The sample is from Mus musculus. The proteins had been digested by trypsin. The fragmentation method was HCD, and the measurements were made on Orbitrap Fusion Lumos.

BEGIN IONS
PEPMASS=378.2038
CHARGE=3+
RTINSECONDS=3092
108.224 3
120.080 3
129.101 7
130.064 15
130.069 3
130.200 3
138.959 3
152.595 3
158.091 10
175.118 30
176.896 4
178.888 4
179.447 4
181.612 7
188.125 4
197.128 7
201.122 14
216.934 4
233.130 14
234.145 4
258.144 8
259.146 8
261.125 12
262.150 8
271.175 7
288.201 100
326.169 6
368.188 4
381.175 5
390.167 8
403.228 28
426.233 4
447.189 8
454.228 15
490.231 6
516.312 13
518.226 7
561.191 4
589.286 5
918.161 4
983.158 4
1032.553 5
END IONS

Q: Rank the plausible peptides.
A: M(ox)LEGAVLDIR
ID confidence: near certain, 99%

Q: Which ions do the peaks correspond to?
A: 175.118 y1, 288.201 y2, 403.228 y3, 516.312 y4, 261.125 b2, 390.167 b3, 447.189 b4, 518.226 b5, 158.091 y1-NH3, 271.175 y2-NH3, 197.128 b2-CH4SO, 326.169 b3-CH4SO, 454.228 b5-CH4SO, 233.130 a2, 490.231 a5